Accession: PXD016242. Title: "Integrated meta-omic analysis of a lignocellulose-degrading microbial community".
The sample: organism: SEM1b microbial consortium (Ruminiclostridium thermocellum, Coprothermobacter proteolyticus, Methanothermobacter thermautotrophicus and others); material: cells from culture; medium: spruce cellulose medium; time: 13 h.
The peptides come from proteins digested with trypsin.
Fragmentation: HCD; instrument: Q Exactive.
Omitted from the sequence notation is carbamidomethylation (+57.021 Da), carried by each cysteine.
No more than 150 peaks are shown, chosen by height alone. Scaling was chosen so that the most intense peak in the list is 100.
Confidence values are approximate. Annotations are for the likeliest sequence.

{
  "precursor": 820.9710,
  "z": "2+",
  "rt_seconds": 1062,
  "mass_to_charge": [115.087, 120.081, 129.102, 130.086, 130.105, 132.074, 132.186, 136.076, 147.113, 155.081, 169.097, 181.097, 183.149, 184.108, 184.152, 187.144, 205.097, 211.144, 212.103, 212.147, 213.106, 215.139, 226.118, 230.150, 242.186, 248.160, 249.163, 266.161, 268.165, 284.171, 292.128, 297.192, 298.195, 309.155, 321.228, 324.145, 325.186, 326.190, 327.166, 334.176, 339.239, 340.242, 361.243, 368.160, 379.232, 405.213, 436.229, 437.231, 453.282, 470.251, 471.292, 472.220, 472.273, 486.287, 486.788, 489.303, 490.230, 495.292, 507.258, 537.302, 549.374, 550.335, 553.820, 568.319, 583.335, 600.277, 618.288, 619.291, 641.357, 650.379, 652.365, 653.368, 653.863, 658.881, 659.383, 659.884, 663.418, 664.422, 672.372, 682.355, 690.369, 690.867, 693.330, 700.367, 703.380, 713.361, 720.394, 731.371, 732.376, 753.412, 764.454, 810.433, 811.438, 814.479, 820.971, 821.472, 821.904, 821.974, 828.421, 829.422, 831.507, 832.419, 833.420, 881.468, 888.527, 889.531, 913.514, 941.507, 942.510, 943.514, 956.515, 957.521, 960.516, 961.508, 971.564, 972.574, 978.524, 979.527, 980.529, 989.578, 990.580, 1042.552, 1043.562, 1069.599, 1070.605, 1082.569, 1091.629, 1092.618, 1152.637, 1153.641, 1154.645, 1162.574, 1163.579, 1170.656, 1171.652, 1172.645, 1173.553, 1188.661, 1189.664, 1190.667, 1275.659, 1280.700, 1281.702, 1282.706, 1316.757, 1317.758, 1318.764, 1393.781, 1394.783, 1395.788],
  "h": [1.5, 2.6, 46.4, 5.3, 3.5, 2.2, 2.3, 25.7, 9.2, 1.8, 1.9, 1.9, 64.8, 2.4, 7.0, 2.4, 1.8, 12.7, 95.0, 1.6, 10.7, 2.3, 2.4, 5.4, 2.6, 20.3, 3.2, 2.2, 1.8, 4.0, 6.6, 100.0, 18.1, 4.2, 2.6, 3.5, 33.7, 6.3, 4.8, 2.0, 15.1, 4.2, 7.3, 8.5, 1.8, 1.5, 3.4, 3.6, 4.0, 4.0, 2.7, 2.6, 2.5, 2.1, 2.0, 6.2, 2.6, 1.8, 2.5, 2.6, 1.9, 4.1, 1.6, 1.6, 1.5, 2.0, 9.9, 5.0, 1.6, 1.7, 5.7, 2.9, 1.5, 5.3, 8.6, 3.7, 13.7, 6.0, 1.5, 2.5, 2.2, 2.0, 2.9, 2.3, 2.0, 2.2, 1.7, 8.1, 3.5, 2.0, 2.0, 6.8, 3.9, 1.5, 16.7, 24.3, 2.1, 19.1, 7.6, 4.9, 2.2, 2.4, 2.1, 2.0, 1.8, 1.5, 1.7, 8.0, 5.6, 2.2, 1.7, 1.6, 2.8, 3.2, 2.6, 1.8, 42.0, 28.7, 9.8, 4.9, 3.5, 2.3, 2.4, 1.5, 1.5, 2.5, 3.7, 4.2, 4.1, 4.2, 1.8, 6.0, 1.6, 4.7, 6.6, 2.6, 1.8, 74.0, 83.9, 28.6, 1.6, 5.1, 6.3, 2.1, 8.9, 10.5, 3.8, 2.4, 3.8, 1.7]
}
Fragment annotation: 147.11 = y1 +K | 248.16 = y2 +T | 361.24 = y3 +I | 489.30 = y4 +Q | 652.37 = y5 +Y | 753.41 = y6 +T | 810.43 = y7 +G | 881.47 = y8 +A | 978.52 = y9 +P | 1188.66 = y11 +PL | 1316.76 = y12 +K | 658.88 = y12^2+ | 212.10 = b3 +GGP | 325.19 = b4 +I | 453.28 = b5 +K | 550.34 = b6 +P | 663.42 = b7 +L | 831.51 = b9 +PA | 888.53 = b10 +G | 989.58 = b11 +T | 495.29 = b11^2+ | 1152.64 = b12 +Y | 1280.70 = b13 +Q | 1393.78 = b14 +I | 129.10 = y1-H2O | 130.09 = y1-NH3 | 230.15 = y2-H2O | 471.29 = y4-H2O | 472.27 = y4-NH3 | 960.52 = y9-H2O | 537.30 = y10-H2O^2+ | 1170.66 = y11-H2O | 814.48 = b9-NH3 | 971.56 = b11-H2O | 486.29 = b11-H2O^2+ | 184.11 = a3 | 297.19 = a4 | 820.97 = precursor^2+ | 155.08 = GP internal | 169.10 = PA internal | 183.15 = PI-CO internal | 187.14 = IT-CO internal | 211.14 = PI internal | 215.14 = IT internal | 226.12 = PAG internal | 242.19 = IK internal | 268.17 = GPI internal | 292.13 = YQ internal | 327.17 = PAGT internal | 339.24 = PIK internal | 379.23 = PLPA internal | 405.21 = YQI internal | 490.23 = PAGTY internal | 549.37 = PIKPL internal | 618.29 = PAGTYQ internal | 136.08 = imm(Y) | 130.11 = y1-H2O isotope | 184.15 = PI-CO internal isotope | 212.15 = PI internal isotope | 213.11 = b3 isotope | 249.16 = y2 isotope | 298.20 = a4 isotope | 326.19 = b4 isotope | 340.24 = PIK internal isotope | 486.79 = b11-H2O^2+ isotope | 619.29 = PAGTYQ internal isotope | 653.37 = y5 isotope | 664.42 = b7 isotope | 811.44 = y7 isotope | 821.47 = precursor^2+ isotope | 821.97 = precursor^2+ 2nd isotope | 889.53 = b10 isotope | 972.57 = b11-H2O isotope | 979.53 = y9 isotope | 980.53 = y9 2nd isotope | 990.58 = b11 isotope | 1153.64 = b12 isotope | 1154.65 = b12 2nd isotope | 1171.65 = y11-H2O isotope | 1172.65 = y11-H2O 2nd isotope | 1189.66 = y11 isotope | 1190.67 = y11 2nd isotope | 1281.70 = b13 isotope | 1282.71 = b13 2nd isotope | 1317.76 = y12 isotope | 1318.76 = y12 2nd isotope | 1394.78 = b14 isotope | 1395.79 = b14 2nd isotope
Proposed sequence: GGPIKPLPAGTYQITK, probability 99%
Modified residues: none
Chemical formula: C76H125N19O21
Error: -1.4 ppm
Explained intensity: 85%
Bonds covered: 13 of 15
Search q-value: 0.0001
Residues the ladder does not order: G1-P3